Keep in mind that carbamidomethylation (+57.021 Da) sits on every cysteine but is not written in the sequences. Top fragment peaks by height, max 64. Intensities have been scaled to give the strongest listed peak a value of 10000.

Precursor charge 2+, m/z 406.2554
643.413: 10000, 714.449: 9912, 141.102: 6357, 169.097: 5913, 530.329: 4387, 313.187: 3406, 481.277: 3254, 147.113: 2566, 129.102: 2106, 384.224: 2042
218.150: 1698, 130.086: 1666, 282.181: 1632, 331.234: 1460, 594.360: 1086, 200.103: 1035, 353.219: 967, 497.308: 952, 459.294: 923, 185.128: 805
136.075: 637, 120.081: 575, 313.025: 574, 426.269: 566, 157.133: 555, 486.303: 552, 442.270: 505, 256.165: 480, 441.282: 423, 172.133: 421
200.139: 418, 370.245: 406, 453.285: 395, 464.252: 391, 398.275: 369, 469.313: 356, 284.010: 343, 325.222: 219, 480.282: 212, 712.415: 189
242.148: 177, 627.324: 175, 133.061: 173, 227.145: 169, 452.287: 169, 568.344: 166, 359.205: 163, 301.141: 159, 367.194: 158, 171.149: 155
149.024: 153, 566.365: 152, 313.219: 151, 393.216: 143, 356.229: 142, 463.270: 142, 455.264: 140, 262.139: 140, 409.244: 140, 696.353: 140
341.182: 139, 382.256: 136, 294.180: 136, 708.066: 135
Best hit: PALAQIAK
Posterior probability: 99%
Molecular formula: C37H66N10O10; Theoretical neutral mass: 810.4963 Da; Precursor error: -0.1 ppm; Intensity explained: 88%; Organism: Homo sapiens; Observed mass: 810.496 Da; Residues the ladder does not order: none
Peak labels: 129.102 -> y1-H2O, 130.086 -> y1-NH3, 141.102 -> a2, 147.113 -> y1, 157.133 -> internal AL-CO, 169.097 -> b2, 185.128 -> internal AL, 200.103 -> internal AQ, 200.139 -> y2-H2O, 218.150 -> y2, 242.148 -> internal QI, 256.165 -> internal ALA, 282.181 -> b3, 313.187 -> internal LAQ, 325.222 -> a4, 331.234 -> y3, 353.219 -> b4, 384.224 -> internal ALAQ, 426.269 -> internal LAQI, 441.282 -> y4-H2O, 442.270 -> y4-NH3, 453.285 -> a5, 459.294 -> y4, 463.270 -> b5-H2O, 464.252 -> b5-NH3, 481.277 -> b5, 530.329 -> y5, 566.365 -> a6, 594.360 -> b6, 643.413 -> y6, 714.449 -> y7

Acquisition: The analysed material came from Homo sapiens. Fragmentation: HCD.